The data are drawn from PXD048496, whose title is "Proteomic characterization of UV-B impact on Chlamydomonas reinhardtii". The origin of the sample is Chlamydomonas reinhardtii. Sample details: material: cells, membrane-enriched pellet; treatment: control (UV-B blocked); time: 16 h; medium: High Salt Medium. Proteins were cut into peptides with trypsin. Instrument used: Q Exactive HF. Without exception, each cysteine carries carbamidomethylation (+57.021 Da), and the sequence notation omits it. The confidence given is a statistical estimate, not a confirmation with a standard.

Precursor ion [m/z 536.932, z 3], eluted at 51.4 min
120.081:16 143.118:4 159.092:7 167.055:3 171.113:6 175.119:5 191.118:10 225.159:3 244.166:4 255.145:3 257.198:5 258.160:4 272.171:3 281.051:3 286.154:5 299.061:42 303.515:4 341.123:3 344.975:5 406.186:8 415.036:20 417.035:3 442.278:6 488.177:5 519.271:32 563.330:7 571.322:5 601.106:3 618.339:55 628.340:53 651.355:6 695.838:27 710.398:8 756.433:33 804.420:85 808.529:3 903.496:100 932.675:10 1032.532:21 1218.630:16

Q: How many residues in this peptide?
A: The peptide is 14 residues long.

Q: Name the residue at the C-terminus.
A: Arginine [R].

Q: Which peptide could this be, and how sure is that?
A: AFGDWEFKGEGLPR - almost certain

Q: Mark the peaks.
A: 175.119 y1 | 272.171 y2 | 442.278 y4 | 571.322 y5 | 628.340 y6 | 756.433 y7 | 903.496 y8 | 1032.532 y9 | 1218.630 y10 | 695.838 y12²⁺ | 255.145 y2-NH3 | 191.118 a2 | 488.177 int GDWE | 120.081 F immonium | 159.092 W immonium
Probably mixed in: AVVWVLACR [z=2] - 171.113 b2 | 406.186 y3 | 519.271 y4 | 618.339 y5 | 804.420 y6